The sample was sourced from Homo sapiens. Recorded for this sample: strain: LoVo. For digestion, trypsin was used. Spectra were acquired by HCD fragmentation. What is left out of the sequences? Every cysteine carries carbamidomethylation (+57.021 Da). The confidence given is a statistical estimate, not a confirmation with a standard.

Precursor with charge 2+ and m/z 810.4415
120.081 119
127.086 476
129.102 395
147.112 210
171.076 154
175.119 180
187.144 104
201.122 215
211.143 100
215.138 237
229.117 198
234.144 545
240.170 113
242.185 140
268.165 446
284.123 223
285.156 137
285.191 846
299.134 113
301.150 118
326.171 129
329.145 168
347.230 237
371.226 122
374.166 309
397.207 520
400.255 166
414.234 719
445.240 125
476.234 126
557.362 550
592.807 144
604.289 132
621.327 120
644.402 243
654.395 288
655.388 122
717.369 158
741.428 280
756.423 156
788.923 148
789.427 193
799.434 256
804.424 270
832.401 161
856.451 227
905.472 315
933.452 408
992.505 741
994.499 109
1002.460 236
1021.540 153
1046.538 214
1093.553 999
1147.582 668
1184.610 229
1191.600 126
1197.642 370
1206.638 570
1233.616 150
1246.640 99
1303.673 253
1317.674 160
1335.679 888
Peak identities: 147.112 (y1 +K), 234.144 (y2 +S), 347.230 (y3 +I), 557.362 (y5 +PI), 644.402 (y6 +S), 804.424 (y7 +C), 905.472 (y8 +T), 992.505 (y9 +S), 1093.553 (y10 +T), 1206.638 (y11 +L), 1335.679 (y12 +E), 285.191 (b2 +(+43.01)-IK), 414.234 (b3 +E), 1317.674 (y12-H2O), 268.165 (b2-NH3), 397.207 (b3-NH3), 129.102 (a1), 187.144 (int. LT-CO), 201.122 (int. IS), 211.143 (int. PI), 215.138 (int. LT), 371.226 (int. KEL)
Sequence: (+43.01)-IKELTSTCSPIISK
Chance of being right: 99%
PTMs: carbamylation on the N-terminus; Elemental formula: C69H122N18O24S; Precursor error: +5.2 ppm; Explained intensity: 53%; Cleavages seen: 11 of 13; Neutral mass: 1618.868 Da; Order not fixed by the main ion series: I1-K2, P10-I11